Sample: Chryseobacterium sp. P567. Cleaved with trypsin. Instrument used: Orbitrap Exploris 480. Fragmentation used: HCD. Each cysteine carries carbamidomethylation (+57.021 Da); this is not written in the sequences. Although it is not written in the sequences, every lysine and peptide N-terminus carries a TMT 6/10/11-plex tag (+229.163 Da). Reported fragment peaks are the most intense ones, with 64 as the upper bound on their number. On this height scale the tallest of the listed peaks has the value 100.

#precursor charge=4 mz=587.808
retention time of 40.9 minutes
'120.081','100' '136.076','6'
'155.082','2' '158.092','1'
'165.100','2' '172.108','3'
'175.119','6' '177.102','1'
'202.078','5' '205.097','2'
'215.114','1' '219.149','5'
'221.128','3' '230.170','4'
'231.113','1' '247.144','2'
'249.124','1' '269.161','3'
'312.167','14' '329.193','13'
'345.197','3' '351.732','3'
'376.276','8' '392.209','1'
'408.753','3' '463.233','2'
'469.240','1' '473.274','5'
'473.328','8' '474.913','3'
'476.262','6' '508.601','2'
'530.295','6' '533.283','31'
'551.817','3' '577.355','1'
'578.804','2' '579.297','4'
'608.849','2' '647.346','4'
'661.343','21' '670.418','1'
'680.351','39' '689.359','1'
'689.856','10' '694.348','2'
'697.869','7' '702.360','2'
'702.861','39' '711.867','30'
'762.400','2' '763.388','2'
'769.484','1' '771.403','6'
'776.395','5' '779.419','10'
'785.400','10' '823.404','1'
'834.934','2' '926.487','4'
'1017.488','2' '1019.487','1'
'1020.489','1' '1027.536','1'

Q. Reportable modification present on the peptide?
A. No, none.

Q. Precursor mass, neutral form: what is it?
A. Subtract 1.00728 from the m/z and multiply the result by 4: 2347.203 Da.

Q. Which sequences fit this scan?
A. DKNENDFTFVFGFPGR
Assignment confidence: firm

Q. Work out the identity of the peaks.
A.
immonium F: 120.08
internal PG: 155.08
y1-NH3: 158.09
y3++: 165.10
y1: 175.12
internal FG-CO: 177.10
internal FG: 205.10
y2-NH3: 215.11
internal FV-CO: 219.15
internal FT-CO: 221.13
tag ion: 230.17
internal FT-H2O: 231.11
internal FV: 247.14
internal FT: 249.12
y3-NH3: 312.17
y3: 329.19
b1: 345.20
b2++: 351.73
b3++: 408.75
b4++: 473.27
y4: 476.26
b5++: 530.30
y5: 533.28
b6-H2O++: 578.80
b6-NH3++: 579.30
b7++: 661.34
y6: 680.35
b8-H2O++: 702.86
b8++: 711.87
y7-NH3: 762.40
b9-H2O++: 776.40
y7: 779.42
b9++: 785.40
b10++: 834.93
y8: 926.49
y9: 1027.54